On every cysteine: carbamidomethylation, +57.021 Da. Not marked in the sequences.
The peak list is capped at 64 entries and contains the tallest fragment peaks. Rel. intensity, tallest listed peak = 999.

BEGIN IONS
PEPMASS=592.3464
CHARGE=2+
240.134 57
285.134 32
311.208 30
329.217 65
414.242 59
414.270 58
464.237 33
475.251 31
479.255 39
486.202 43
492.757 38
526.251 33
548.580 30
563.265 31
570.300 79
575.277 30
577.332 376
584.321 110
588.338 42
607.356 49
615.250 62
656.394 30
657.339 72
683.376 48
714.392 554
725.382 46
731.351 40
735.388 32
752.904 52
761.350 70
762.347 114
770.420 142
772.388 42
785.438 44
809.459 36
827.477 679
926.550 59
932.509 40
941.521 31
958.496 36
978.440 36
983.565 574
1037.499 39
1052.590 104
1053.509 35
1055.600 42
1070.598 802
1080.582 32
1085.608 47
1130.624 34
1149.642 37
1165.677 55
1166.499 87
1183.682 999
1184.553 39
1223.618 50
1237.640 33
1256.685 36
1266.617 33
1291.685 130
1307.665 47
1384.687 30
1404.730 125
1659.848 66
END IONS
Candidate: LSGVLHYLGPK
Estimated confidence: firm, 99%
PTMs: none | Molecular formula: C56H90N14O14 | Precursor mass error: +1.8 ppm | Matched intensity: 64% | Bond coverage: 7 of 10 | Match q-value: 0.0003 | Source protein: Gem (Nuclear organelle) associated protein 4 (Gemin4, Q6P6L6) | Residues: 499-509 | Precursor neutral mass: 1182.678 Da
Annotated peaks: {"b3-H2O+": 240.134, "y7++": 414.242, "y4+": 414.270, "y5+": 577.332, "b6+": 607.356, "y6+": 714.392, "b7+": 770.420, "y7+": 827.477, "y8+": 926.550, "y9+": 983.565, "y10-H2O+": 1052.590, "y10+": 1070.598, "precursor+": 1183.682}

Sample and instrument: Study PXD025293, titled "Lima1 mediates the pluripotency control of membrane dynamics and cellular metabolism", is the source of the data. The biological material was derived from Mus musculus. Sample details: treatment: proximity-dependent biotinylation of Lima1 interactors; extract: anti-biotin antibody enrichment of biotinylated peptides. Enzyme: trypsin. The instrument used was timsTOF Pro. Multiply charged fragments may be listed at their singly charged m/z, since the data were charge-deconvoluted.